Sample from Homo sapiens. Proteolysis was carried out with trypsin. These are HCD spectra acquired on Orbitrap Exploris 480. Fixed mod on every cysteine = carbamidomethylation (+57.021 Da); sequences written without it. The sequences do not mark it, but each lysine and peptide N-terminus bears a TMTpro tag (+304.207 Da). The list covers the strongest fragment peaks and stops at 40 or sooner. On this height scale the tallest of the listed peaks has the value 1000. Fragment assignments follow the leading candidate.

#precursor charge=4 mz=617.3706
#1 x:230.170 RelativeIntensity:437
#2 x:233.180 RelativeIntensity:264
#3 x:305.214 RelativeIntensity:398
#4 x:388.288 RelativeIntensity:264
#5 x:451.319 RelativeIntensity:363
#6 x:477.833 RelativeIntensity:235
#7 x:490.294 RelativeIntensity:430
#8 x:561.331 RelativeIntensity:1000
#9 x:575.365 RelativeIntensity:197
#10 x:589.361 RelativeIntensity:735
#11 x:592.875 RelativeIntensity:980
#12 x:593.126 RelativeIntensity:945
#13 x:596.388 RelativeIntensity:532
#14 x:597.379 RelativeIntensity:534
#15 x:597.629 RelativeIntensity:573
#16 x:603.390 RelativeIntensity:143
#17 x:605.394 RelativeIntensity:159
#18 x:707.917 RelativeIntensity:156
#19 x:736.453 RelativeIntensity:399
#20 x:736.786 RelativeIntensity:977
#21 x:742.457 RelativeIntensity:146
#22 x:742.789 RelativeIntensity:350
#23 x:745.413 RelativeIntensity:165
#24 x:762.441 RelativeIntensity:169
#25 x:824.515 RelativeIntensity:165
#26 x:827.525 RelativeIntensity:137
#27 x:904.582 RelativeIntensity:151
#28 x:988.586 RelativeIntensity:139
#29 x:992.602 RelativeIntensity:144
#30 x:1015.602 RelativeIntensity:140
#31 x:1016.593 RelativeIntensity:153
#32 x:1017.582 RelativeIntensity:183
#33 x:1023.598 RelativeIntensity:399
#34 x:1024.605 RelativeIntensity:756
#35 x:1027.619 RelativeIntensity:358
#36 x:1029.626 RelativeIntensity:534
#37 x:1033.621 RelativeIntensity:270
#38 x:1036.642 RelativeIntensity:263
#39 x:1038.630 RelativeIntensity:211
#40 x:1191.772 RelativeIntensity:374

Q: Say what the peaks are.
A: 451.319 (y1+ +K); 477.833 (y3++ +AK); 1024.605 (y11++); 490.294 (b3+ +GGA); 561.331 (b4+ +A); 745.413 (b6+ +PS); 589.361 (b7++ +K); 1191.772 (y6-H3PO4+); 596.388 (y6-H3PO4++); 904.582 (y9-H3PO4++); 1015.602 (y11-H2O++); 707.917 (b10-H3PO4++); 592.875 (p-H3PO4++++); 305.214 (cleaved tag); 593.126 (p-H3PO4++++ 13C)

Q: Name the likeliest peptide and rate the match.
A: GGAAPSKPAS[Phospho]AKK
Probability correct: 99%

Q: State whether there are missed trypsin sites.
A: Yes: after K12 (1 in all).

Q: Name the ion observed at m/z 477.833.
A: m/z 477.833 is identified as y3++, representing the last 3 residues (AKK), charge 2+.

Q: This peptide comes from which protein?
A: Nucleolar and coiled-body phosphoprotein 1 (NOLC1, Q14978), residues 499 to 511.

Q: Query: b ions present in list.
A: b3, b4, b6 and b7.